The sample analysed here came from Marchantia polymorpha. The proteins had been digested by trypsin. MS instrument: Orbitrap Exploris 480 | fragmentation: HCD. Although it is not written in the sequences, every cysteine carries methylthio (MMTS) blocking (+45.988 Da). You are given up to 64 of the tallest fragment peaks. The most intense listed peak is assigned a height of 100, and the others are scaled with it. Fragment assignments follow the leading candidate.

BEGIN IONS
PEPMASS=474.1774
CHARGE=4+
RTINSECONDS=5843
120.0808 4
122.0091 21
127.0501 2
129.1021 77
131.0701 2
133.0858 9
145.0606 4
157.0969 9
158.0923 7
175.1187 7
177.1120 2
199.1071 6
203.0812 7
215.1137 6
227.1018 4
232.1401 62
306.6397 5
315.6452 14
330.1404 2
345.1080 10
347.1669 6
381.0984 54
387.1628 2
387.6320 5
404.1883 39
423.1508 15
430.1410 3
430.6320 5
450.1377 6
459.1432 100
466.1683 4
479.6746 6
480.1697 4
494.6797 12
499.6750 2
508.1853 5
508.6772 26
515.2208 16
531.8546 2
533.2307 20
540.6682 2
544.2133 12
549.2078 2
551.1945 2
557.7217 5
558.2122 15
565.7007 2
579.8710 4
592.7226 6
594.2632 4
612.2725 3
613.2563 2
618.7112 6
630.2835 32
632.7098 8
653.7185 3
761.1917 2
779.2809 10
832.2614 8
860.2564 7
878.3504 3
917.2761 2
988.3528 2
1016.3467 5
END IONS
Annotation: 175.1187 = y1; 232.1401 = y2; 347.1669 = y3; 404.1883 = y4; 533.2307 = y5; 630.2835 = y6; 315.6452 = y6++; 779.2809 = y7; 878.3504 = y8; 565.7007 = y10++; 157.0969 = b2; 917.2761 = b9; 1016.3467 = b10; 158.0923 = y1-NH3; 215.1137 = y2-NH3; 330.1404 = y3-NH3; 387.1628 = y4-NH3; 515.2208 = y5-H2O; 612.2725 = y6-H2O; 613.2563 = y6-NH3; 306.6397 = y6-H2O++; 129.1021 = a2; 988.3528 = a10; 127.0501 = int SG-H2O; 145.0606 = int SG; 199.1071 = int PE-CO; 227.1018 = int PE
Proposed peptide: GVSGSCNIDVVCPEGDGR + a calcium ion in place of two protons (+37.947 Da) (site open) (prob. 90%)
Protein match: Protease 1 (P15636)
Location: 206-223
Species: Achromobacter lyticus